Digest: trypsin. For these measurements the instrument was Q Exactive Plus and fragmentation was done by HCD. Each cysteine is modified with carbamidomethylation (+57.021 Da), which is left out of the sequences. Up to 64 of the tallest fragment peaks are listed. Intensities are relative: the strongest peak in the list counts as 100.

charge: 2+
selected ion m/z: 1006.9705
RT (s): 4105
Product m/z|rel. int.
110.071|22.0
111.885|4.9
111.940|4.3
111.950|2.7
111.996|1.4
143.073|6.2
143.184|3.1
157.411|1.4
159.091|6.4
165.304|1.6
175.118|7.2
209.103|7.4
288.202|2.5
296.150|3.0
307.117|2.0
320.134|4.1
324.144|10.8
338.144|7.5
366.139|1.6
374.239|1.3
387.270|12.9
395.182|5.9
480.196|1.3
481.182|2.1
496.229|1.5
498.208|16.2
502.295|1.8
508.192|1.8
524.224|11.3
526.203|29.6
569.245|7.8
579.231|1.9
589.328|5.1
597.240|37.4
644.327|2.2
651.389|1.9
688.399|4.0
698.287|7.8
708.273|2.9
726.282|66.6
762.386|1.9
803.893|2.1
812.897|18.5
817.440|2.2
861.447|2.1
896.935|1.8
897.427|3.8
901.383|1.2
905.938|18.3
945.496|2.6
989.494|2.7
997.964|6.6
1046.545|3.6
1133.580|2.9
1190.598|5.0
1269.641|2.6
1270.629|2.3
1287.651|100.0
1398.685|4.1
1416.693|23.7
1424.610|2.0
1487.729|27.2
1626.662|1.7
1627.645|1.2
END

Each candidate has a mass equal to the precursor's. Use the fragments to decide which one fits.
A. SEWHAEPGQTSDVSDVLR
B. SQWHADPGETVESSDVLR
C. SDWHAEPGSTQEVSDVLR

SDWHAEPGSTQEVSDVLR, candidate C.

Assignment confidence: 0.99
Assignments:
imm H 110.071
imm W 159.091
y1 175.118
internal HA 209.103
y2 288.202
internal WH-CO 296.150
internal HAE-H2O 320.134
internal WH 324.144
internal HAE 338.144
y3 387.270
internal WHA 395.182
a4 498.208
y4 502.295
b4-H2O 508.192
internal WHAE 524.224
b4 526.203
a5 569.245
b5-H2O 579.231
y5 589.328
b5 597.240
y12 2+ 644.327
y6 688.399
a6 698.287
b6-H2O 708.273
b6 726.282
y15-H2O 2+ 803.893
y15 2+ 812.897
y7 817.440
y16-H2O 2+ 896.935
y16-NH3 2+ 897.427
y16 2+ 905.938
y8 945.496
p-H2O 2+ 997.964
y9 1046.545
y10 1133.580
y11 1190.598
y12-H2O 1269.641
y12-NH3 1270.629
y12 1287.651
y13-H2O 1398.685
y13 1416.693
b13 1424.610
y14 1487.729
b15 1626.662